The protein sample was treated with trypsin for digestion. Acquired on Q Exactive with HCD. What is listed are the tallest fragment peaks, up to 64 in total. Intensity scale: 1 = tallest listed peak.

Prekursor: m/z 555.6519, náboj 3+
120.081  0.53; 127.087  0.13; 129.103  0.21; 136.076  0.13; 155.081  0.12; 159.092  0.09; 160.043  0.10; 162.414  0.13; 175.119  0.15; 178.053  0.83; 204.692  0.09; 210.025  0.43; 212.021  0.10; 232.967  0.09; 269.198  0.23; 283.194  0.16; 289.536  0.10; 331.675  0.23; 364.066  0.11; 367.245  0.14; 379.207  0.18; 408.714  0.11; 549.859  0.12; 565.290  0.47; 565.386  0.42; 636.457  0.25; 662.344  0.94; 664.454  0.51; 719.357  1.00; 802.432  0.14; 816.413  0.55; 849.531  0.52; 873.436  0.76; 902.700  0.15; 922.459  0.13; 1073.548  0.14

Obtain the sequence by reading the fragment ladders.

In neutral form, the 3+ precursor at m/z 555.6519 has a mass of 1663.934 Da.

y ions read from the C-terminal end; the starting point is water plus a proton (19.018):
y1 175.119: +156.101 = R
y3 379.207: +204.088 = a gap that may be F + G (this step gives no order)
y4 565.290: +186.083 = W
y5 662.344: +97.054 = P
y6 719.357: +57.013 = G
y7 816.413: +97.056 = P
y8 873.436: +57.023 = G
Subtract the last y ion from the whole peptide (MH+): 791.51 = a stretch of undetermined residues

With a proton (1.007) as the starting point, the b ladder from the N-terminus reads:
b(n) 367.245: +366.238 = a stretch of undetermined residues
b(n) 565.386: +198.141 = maybe V + V
b(n) 664.454: +99.068 = V
b(n) 849.531: +185.077 = a gap that may be A + N, or G + Q (this step gives no order)

Across the two ladders, b 664.454 to the complement of y 873.436: 128.06 = Q

Result: <366.238><198.141>VQGPGPW<204.088>R, incomplete where a mass is shown.

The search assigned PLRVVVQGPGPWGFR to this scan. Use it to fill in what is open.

The gap of 366.238 is PLR, calculated 366.238.
The gap of 198.141 is VV, calculated 198.137.
The gap of 204.088 is GF, calculated 204.090.
Total: 1663.931 Da calculated, 1663.934 Da from the precursor.

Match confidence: confident
Fragment ions:
y6 719.357
y5 662.344
y8 873.436
y7 816.413
immonium F 120.081
b8 849.531
b6 664.454
y4 565.290
b5 565.386
a6 636.457
y5^2+ 331.675
y3 379.207
b5^2+ 283.194
y1 175.119
b3 367.245
int GP-28 127.087
int GP 155.081
y7^2+ 408.714
immonium W 159.092